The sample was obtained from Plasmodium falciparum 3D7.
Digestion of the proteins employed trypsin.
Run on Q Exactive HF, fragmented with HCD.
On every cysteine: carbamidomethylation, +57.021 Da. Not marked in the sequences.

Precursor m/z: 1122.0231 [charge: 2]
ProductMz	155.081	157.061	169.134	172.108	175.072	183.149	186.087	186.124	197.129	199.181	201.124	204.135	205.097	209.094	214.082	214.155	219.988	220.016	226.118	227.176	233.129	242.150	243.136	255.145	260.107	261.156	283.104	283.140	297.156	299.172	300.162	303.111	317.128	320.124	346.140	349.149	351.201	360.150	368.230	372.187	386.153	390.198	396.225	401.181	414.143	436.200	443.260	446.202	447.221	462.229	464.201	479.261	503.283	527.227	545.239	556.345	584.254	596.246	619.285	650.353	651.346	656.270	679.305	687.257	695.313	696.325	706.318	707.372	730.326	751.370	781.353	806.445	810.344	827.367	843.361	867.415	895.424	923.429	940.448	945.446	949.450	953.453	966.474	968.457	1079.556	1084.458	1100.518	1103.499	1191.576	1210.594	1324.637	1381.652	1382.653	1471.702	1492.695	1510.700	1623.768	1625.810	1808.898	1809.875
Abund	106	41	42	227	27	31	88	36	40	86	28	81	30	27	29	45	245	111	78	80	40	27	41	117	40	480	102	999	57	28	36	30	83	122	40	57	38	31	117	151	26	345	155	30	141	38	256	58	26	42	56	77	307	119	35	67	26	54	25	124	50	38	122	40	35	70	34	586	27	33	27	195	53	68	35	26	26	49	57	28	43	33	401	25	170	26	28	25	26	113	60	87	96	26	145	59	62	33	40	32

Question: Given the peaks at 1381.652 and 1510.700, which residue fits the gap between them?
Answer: The peaks are 129.048 apart, matching threonine (T) with formylation with residue mass 129.043.

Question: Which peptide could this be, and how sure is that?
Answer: SSYPGQIT(fo)GNMICVGFLEGGK [high, 90%]

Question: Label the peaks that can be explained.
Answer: 157.061 b2-H2O, 175.072 b2, 186.124 y2-H2O, 204.135 y2, 261.156 y3, 283.140 int(PGQ), 299.172 int(GQI), 303.111 int(GNM), 317.128 int(CVG), 320.124 b3-H2O, 372.187 y4-H2O, 390.198 y4, 396.225 int(PGQI), 446.202 int(YPGQ), 447.221 int(GFLE), 503.283 y5, 650.353 y6, 707.372 y7, 806.445 y8, 867.415 y16-H2O++, 949.450 y9-NH3, 953.453 y18++, 966.474 y9, 1079.556 y10, 1210.594 y11, 1324.637 y12, 1381.652 y13, 1382.653 y13 isotope, 1492.695 y14-H2O, 1510.700 y14, 1623.768 y15

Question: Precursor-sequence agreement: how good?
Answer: The theoretical value, m/z 1122.0272, yields a relative error of -3.7 ppm.

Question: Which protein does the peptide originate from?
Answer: Trypsin (P00761, Sus scrofa), residues 158 to 178.

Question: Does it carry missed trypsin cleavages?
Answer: There are none.